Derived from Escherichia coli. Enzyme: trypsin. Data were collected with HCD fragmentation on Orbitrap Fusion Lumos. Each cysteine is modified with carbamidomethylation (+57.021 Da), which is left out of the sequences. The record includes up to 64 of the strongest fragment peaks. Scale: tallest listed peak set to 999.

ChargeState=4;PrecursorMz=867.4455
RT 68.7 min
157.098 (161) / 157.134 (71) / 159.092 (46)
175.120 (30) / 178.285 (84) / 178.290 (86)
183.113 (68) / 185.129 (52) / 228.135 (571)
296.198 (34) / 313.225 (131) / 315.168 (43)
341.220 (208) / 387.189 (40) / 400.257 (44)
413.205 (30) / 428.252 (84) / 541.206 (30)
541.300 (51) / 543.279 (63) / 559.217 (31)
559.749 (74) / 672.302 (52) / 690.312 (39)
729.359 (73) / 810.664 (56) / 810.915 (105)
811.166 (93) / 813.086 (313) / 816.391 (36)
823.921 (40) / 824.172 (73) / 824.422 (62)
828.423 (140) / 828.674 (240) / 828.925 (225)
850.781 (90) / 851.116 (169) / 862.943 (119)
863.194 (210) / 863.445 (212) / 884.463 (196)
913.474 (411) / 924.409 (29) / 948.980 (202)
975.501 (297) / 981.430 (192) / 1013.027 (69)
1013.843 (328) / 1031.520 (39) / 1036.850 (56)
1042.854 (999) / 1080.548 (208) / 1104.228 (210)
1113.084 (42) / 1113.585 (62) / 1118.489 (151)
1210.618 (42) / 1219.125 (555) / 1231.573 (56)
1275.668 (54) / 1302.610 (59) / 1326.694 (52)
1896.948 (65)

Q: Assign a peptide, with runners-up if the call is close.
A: GVALSDWSTLPDSLKPALEAIALHGTEENFER
Confidence: 99%
Competing matches: none close

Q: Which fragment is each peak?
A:
| m/z | ion |
|---|---|
| 157.098 | b2 |
| 157.134 | internal-AL-CO |
| 159.092 | immonium W |
| 175.120 | y1 |
| 185.129 | internal-AL |
| 228.135 | b3 |
| 313.225 | a4 |
| 341.220 | b4 |
| 387.189 | internal-ALSD |
| 400.257 | a5 |
| 413.205 | internal-LPDS |
| 428.252 | b5 |
| 541.300 | internal-PDSLK |
| 543.279 | b6 |
| 559.749 | y9++ |
| 729.359 | b7 |
| 810.664 | y29++++ |
| 810.915 | y29++++ iso1 |
| 811.166 | y29++++ iso2 |
| 813.086 | y22+++ |
| 816.391 | b8 |
| 828.423 | y30++++ |
| 828.674 | y30++++ iso1 |
| 828.925 | y30++++ iso2 |
| 850.781 | y23+++ |
| 851.116 | y23+++ iso1 |
| 862.943 | prec-H2O++++ |
| 863.194 | prec-NH3++++ |
| 863.445 | prec-NH3++++ iso1 |
| 884.463 | y24+++ |
| 913.474 | y25+++ |
| 924.409 | y7 |
| 948.980 | y17++ |
| 975.501 | y26+++ |
| 981.430 | y8 |
| 1013.027 | y18++ |
| 1013.843 | y27+++ |
| 1042.854 | y28+++ |
| 1080.548 | y29+++ |
| 1104.228 | y30+++ |
| 1113.084 | y20++ |
| 1113.585 | y20++ iso1 |
| 1118.489 | y9 |
| 1210.618 | y22-NH3++ |
| 1219.125 | y22++ |
| 1231.573 | y10 |
| 1275.668 | y23++ |
| 1302.610 | y11 |
| 1896.948 | y17 |